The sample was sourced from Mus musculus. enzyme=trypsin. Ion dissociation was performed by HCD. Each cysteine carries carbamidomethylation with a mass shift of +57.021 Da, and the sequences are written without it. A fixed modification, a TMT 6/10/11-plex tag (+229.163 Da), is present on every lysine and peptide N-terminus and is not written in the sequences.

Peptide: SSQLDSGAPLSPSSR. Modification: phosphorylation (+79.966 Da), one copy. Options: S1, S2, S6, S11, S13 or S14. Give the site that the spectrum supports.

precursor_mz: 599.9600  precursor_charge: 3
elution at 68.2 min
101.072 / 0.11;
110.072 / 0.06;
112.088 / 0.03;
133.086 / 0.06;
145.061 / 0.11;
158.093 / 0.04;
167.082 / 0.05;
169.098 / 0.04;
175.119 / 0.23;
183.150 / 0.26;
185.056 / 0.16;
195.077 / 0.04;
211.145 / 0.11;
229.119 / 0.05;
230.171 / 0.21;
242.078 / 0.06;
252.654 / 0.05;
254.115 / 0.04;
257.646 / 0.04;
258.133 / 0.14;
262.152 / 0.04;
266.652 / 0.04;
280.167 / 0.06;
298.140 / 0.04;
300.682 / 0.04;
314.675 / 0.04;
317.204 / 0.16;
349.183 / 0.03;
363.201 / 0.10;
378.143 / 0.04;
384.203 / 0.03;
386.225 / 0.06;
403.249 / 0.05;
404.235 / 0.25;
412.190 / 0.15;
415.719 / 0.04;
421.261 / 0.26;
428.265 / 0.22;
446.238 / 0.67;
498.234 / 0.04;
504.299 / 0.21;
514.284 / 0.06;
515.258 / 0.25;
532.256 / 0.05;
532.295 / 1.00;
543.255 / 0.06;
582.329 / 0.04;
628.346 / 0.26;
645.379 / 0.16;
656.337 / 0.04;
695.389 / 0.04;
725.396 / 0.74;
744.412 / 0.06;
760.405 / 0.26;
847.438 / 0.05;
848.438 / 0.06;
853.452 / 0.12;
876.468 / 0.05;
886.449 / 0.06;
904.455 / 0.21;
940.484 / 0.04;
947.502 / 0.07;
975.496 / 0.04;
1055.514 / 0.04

Result: site S11, SSQLDSGAPLS(ph)PSSR. A fit to y3 at 349.183 and y4 at 446.238 is obtained with S11 and not with S13. Putting the modification on S11 matches y2 at 262.152, y3 at 349.183 and y4 at 446.238; putting it on S14 does not. Putting the modification on S11 matches y7^2 at 412.190, b6 at 847.438 and b7 at 904.455; putting it on S6 does not.

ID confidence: 99%
Identified fragments:
| m/z | ion |
|---|---|
| 175.119 | y1 |
| 262.152 | y2 |
| 349.183 | y3 |
| 446.238 | y4 |
| 412.190 | y7^2 |
| 317.204 | b1 |
| 404.235 | b2 |
| 532.295 | b3 |
| 645.379 | b4 |
| 760.405 | b5 |
| 847.438 | b6 |
| 904.455 | b7 |
| 975.496 | b8 |
| 158.093 | y1-17 |
| 258.133 | y5-98^2 |
| 314.675 | y6-98^2 |
| 725.396 | y7-98 |
| 363.201 | y7-98^2 |
| 853.452 | y9-98 |
| 940.484 | y10-98 |
| 386.225 | b2-18 |
| 514.284 | b3-18 |
| 628.346 | b4-17 |
| 886.449 | b7-18 |
| 1055.514 | b9-17 |
| 504.299 | a3 |
| 876.468 | a7 |
| 947.502 | a8 |
| 145.061 | SG internal |
| 169.098 | AP internal |
| 183.150 | PL-28 internal |
| 211.145 | PL internal |
| 229.119 | LD internal |
| 378.143 | PLS(ph) internal |
| 101.072 | imm(Q) |
| 112.088 | imm(R-17) |
| 230.171 | intact tag |